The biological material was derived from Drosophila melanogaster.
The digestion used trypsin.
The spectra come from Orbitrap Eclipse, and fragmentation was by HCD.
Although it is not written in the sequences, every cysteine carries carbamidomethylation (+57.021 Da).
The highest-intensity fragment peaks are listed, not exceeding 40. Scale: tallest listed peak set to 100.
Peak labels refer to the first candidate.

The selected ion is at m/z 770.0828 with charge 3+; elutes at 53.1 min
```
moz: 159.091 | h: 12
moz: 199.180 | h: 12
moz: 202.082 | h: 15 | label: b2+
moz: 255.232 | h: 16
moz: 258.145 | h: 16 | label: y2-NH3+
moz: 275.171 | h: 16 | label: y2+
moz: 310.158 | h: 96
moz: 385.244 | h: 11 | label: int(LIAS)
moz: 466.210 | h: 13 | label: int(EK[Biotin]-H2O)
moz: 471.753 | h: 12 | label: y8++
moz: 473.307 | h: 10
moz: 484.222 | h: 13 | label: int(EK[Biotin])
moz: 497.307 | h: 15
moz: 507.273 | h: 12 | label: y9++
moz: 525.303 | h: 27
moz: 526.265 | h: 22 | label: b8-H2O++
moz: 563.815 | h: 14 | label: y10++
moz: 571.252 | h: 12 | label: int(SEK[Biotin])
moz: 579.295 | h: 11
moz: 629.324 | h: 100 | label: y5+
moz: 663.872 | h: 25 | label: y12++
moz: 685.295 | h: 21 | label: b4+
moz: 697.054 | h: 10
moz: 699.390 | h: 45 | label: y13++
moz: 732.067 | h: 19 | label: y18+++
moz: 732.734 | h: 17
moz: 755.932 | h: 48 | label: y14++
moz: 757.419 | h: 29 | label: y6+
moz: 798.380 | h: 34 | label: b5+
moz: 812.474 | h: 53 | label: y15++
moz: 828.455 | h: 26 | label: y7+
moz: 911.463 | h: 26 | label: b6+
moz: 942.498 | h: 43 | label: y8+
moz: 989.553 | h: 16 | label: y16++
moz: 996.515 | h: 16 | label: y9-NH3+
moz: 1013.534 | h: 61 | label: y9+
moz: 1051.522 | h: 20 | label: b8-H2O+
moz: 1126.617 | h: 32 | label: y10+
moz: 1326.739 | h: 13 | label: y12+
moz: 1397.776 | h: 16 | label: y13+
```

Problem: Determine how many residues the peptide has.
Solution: 19 residues long.

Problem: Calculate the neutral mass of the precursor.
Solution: Neutral mass: 2307.227 Da; formula: (m/z − 1.00728) × 3.

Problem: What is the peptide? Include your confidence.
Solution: NSEK[Biotin]LIASLLANAKPQEQK
Conf.: 90%
Next best: n/a